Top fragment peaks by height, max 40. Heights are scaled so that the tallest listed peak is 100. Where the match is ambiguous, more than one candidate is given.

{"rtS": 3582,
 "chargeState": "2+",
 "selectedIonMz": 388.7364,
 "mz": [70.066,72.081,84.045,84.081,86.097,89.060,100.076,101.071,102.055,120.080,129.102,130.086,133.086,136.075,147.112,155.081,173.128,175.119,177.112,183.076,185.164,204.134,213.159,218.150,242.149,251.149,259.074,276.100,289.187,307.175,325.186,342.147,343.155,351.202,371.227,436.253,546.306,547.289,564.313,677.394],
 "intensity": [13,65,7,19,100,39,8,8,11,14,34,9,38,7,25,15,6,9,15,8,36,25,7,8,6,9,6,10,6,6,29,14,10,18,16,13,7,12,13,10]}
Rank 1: VLQFAAK - almost certain
Modified residues: none; Elemental formula: C37H61N9O9; Precursor mass error: -1.3 ppm; Matched intensity: 55%; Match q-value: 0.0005; Protein's organism: Saccharomyces cerevisiae; Observed mass: 775.458 Da
Marked peaks: 86.097 = imm L/I | 72.081 = imm V | 185.164 = a2 | 129.102 = y1-H2O | 147.112 = y1 | 84.081 = imm K-NH3 | 120.080 = imm F | 564.313 = y5 | 436.253 = y4 | 547.289 = y5-NH3 | 677.394 = y6 | 130.086 = y1-NH3 | 218.150 = y2 | 101.071 = imm Q | 84.045 = imm Q-NH3 | 213.159 = b2 | 242.149 = int(LQ) | 289.187 = y3

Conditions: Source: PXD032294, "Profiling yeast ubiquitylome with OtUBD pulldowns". Organism: Saccharomyces cerevisiae. Conditions of this sample: material: whole cell lysate, affinity pulldown eluate; medium: YPD; time: mid-exponential phase. Protease used: trypsin. Mass spectrometer used: Q Exactive.